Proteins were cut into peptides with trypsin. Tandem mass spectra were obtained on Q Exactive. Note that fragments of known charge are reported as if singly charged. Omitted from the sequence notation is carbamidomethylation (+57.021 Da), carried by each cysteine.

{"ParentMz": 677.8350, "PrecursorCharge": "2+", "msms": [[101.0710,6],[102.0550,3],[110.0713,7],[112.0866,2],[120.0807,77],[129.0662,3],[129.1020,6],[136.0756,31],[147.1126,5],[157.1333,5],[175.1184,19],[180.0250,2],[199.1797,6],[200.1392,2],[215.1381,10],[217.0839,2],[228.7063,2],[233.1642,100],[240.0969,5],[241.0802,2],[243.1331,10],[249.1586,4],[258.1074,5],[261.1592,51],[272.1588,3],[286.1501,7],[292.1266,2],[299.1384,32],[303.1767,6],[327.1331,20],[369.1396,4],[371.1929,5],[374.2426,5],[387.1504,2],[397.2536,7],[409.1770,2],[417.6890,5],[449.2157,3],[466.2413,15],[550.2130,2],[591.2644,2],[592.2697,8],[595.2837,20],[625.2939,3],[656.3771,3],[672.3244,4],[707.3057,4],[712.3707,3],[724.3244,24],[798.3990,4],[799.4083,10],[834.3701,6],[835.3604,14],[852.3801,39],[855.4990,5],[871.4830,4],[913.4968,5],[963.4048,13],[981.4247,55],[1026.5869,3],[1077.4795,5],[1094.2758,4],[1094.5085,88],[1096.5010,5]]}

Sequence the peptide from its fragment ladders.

For the precursor at m/z 677.8350 in charge state 2+, the neutral mass is 1353.655 Da.

Reading the y ions from the C-terminus, with water plus a proton (19.018) as the start:
y1 175.1184: +156.1006 = R
y2 303.1767: +128.0583 = Q
y3 466.2413: +163.0646 = Y
y4 595.2837: +129.0424 = E
y5 724.3244: +129.0407 = E
y6 852.3801: +128.0557 = Q
y7 981.4247: +129.0446 = E
y8 1094.5085: +113.0838 = L/I
How far from the last y ion to MH+? 260.15 = a gap (could be F + L/I, in either order)

b series, N-terminal end first, starting from the mass of a proton (1.007):
b2 261.1592: +260.1519 = a gap (could be F + L/I, in either order)
b3 374.2426: +113.0834 = L/I

So far the sequence reads [260.1519 Da]LEQEEYQR, with masses in place of the unread parts. I and L are not distinguished.

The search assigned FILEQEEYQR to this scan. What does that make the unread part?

- FI: calculated 260.152, observed 260.1519
Peptide mass: 1353.656 Da (calculated).

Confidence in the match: 99%
Peaks accounted for: 233.1642 a2 | 1094.5085 y8 | 120.0807 F immonium | 981.4247 y7 | 261.1592 b2 | 852.3801 y6 | 136.0756 Y immonium | 724.3244 y5 | 595.2837 y4 | 175.1184 y1 | 466.2413 y3 | 835.3604 y6-NH3 | 243.1331 internal LE | 215.1381 internal LE-CO | 286.1501 y2-NH3 | 303.1767 y2 | 834.3701 y6-H2O | 101.0710 Q immonium | 374.2426 b3 | 417.6890 y6-H2O²⁺ | 240.0969 internal EQ-H2O | 371.1929 internal LEQ | 1077.4795 y8-NH3 | 258.1074 internal EQ | 369.1396 internal EQE-H2O | 102.0550 E immonium | 449.2157 y3-NH3 | 112.0866 R-NH3 immonium | 387.1504 internal EQE | 550.2130 internal QEEY | 292.1266 internal YQ